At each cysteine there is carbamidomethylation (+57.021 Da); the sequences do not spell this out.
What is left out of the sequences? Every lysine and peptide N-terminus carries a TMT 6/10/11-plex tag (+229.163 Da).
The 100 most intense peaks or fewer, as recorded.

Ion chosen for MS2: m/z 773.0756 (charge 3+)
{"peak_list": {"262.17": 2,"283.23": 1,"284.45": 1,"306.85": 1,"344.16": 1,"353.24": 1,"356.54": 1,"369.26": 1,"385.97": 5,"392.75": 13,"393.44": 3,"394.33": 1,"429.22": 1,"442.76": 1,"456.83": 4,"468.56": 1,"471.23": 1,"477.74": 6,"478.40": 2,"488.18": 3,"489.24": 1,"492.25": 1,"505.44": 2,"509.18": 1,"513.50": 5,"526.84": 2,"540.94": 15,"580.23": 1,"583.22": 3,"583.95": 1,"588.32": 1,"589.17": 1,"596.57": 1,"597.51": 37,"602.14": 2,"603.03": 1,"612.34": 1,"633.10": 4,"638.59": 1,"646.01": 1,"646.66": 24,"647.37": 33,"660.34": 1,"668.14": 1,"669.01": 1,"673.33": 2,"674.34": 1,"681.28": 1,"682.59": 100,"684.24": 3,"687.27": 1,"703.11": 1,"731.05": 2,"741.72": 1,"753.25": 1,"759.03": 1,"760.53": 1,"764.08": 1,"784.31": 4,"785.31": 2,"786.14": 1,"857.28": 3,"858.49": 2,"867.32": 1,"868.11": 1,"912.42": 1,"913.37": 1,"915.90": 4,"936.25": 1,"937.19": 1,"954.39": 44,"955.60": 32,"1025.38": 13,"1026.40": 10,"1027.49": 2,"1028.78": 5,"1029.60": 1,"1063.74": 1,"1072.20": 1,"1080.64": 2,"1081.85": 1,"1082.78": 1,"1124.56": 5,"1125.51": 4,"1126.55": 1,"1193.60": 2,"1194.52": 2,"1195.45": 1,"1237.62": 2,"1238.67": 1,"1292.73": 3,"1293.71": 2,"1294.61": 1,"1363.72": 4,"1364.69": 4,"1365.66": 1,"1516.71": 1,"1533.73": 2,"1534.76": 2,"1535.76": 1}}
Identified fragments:
488.18  y4
857.28  y8
954.39  y9 +P
477.74  y9²⁺
1025.38  y10 +A
513.50  y10²⁺
1124.56  y11 +V
784.31  b5
392.75  b5²⁺
456.83  b6²⁺ +Q
505.44  b7²⁺ +P
540.94  b8²⁺ +A
1193.60  b9 +L
597.51  b9²⁺
1292.73  b10 +V
646.66  b10²⁺
1363.72  b11 +A
682.59  b11²⁺
731.05  b12²⁺ +P
915.90  b16²⁺
1028.78  b18²⁺ +PE
489.24  y4 M+1
785.31  b5 M+1
1026.40  y10 M+1
1125.51  y11 M+1
1194.52  b9 M+1
1293.71  b10 M+1
1364.69  b11 M+1
Best match: RPEGDQPALVAPSPANPESR, near certain
PTMs: only the fixed ones
Elemental formula: C96[13C]4H162N29[15N]O33
Precursor mass error: +1.1 ppm
Explained intensity: 69%
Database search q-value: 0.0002
Protein: Coatomer subunit beta (PAPYR_2611, A0ABQ8US33)
Location: 505-524
Species: Paratrimastix pyriformis
Observed mass: 2316.205 Da

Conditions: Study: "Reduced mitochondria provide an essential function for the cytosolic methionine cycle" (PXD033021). Material from Paratrimastix pyriformis was analysed. Recorded for this sample: material: cells; tmt channels: differential centrifugation subcellular fractions (LOPIT). Proteins were digested with trypsin. Peptides were fragmented with CID and the spectra were recorded on Orbitrap Fusion. MS2 resolution: low (0.5 m/z tolerance).